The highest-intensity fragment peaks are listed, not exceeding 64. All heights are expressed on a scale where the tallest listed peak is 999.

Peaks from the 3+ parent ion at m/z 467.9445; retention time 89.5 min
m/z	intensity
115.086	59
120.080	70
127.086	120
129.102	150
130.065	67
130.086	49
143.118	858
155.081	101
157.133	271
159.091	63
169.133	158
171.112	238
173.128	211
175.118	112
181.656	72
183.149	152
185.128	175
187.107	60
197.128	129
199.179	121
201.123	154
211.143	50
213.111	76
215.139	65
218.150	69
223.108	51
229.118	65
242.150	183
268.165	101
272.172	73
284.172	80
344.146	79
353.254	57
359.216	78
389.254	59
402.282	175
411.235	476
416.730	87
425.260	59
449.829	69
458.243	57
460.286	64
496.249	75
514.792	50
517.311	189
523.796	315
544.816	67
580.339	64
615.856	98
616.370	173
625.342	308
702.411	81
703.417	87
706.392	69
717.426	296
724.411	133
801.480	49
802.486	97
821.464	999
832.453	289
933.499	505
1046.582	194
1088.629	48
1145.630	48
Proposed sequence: ISLGPLPVAEHLR [fairly confident]
Mods: none; Calculated mass: 1400.8140 Da; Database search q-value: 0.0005; From protein: Possible transcriptional regulatory protein (Rv0339c, O33269); Residues: 142-154; Neutral mass: 1400.812 Da; Order not shown by the fragments: I1-S2, G4-L6, A9-E10, H11-L12
Explained peaks:
173.13	a2
175.12	y1
201.12	b2
268.17	int LGP
411.24	y7^2
425.26	y3
544.82	y10^2
625.34	y5
706.39	y6-H2O
724.41	y6
821.46	y7
1088.63	y10
Likely co-fragmented peptide: GLALLTDTVDKVR [z=3] - b2 171.11, b3 242.15, y3 402.28, y4 517.31, y6 717.43, y7 832.45, y8 933.50, y9 1046.58

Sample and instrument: In terms of species, the sample is from Mycobacterium tuberculosis H37Rv. Digestion of the proteins employed trypsin. Acquired on Orbitrap Eclipse.